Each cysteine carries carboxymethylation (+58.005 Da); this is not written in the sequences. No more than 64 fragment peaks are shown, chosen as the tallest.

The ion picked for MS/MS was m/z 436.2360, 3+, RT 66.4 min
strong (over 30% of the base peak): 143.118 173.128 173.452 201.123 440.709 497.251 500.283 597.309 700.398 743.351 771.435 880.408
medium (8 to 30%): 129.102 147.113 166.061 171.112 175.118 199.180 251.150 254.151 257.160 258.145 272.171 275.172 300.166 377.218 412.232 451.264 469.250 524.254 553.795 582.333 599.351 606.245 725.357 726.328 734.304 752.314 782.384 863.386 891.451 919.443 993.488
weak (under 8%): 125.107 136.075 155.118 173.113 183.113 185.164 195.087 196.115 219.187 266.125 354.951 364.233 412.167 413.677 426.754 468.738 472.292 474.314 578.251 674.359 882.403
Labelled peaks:
y1 +K	147.113
y2 +Q	275.172
y3 +H	412.232
y4 +G	469.250
y5 +L	582.333
y6 +C	743.351
y7 +H	880.408
y7²⁺	440.709
y8 +I	993.488
y8²⁺	497.251
y9²⁺ +I	553.795
y10²⁺ +S	597.309
b2 +LS	201.123
b6	725.357
y1-H2O	129.102
y2-H2O	257.160
y2-NH3	258.145
y6-NH3	726.328
y7-NH3	863.386
b2-H2O	183.113
a2	173.128
LG-CO internal	143.118
LG internal	171.112
GH internal	195.087
IH internal	251.150
HQ internal	266.125
IIH internal	364.233
IHC internal	412.167
SIIH internal	451.264
Peptide: LSIIHCLGHQK
How sure: 0.99
Competing matches: -
Modifications: only the fixed ones | Elemental formula: C57H95N17O16S | Share of listed intensity explained: 58% | Cleavages seen: 10 of 10 | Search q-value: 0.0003 | Observed mass: 1305.686 Da | Order taken from the database: none

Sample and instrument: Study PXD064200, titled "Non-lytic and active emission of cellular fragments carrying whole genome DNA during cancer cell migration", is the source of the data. The sample comes from Mus musculus. Enzyme: trypsin. Instrument used: Orbitrap Fusion.